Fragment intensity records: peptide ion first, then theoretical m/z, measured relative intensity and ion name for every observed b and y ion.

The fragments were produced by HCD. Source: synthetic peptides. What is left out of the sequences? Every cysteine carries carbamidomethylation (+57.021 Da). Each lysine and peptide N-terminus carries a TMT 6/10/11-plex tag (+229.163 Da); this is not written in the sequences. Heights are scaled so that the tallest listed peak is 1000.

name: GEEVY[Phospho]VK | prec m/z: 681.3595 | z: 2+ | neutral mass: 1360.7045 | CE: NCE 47
287.1917 (280) [b1] 376.2757 (610) [y1]
416.2343 (540) [b2] 475.3441 (240) [y2]
545.2769 (1000) [b3] 644.3453 (500) [b4]
718.3738 (70) [y3] 817.4422 (20) [y4]
887.3749 (130) [b5] 986.4434 (20) [b6]

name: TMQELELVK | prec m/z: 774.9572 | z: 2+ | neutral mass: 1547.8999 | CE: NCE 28
331.2179 (420) [b1] 376.2757 (1000) [y1]
462.2584 (270) [b2] 475.3441 (390) [y2]
588.4282 (370) [y3] 590.3170 (250) [b3]
717.4708 (250) [y4] 719.3596 (390) [b4]
830.5549 (270) [y5] 832.4436 (180) [b5]
959.5975 (110) [y6] 961.4862 (220) [b6]
1074.5703 (170) [b7] 1087.6560 (90) [y7]
1173.6387 (160) [b8] 1218.6965 (80) [y8]

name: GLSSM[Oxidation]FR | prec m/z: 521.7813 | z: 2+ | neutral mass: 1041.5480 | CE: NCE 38
175.1190 (1000) [y1] 287.1917 (240) [b1]
322.1874 (310) [y2] 400.2757 (350) [b2]
487.3078 (410) [b3] 574.3398 (780) [b4]
643.2868 (40) [y5] 721.3752 (280) [b5]
868.4436 (60) [b6]

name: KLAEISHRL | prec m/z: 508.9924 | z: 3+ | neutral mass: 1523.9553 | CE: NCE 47
132.1019 (30) [y1] 288.2030 (130) [y2]
294.2177 (300) [b1 2+] 350.7597 (220) [b2 2+]
386.2783 (310) [b3 2+] 425.2619 (70) [y3]
450.7996 (1000) [b4 2+] 507.3416 (280) [b5 2+]
512.2939 (330) [y4] 550.8576 (290) [b6 2+]
587.4281 (100) [b1] 619.3871 (100) [b7 2+]
625.3780 (130) [y5] 700.5121 (30) [b2]
754.4206 (60) [y6] 771.5493 (30) [b3]
825.4577 (220) [y7] 900.5919 (140) [b4]
938.5418 (80) [y8]

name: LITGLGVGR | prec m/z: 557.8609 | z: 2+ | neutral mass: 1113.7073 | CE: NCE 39
175.1190 (670) [y1] 232.1404 (110) [y2]
331.2088 (40) [y3] 343.2543 (1000) [b1]
388.2303 (120) [y4] 456.3383 (370) [b2]
501.3144 (50) [y5] 614.4075 (400) [b4]
659.3835 (380) [y7] 727.4915 (180) [b5]
772.4676 (470) [y8] 784.5130 (580) [b6]
883.5814 (120) [b7] 940.6029 (120) [b8]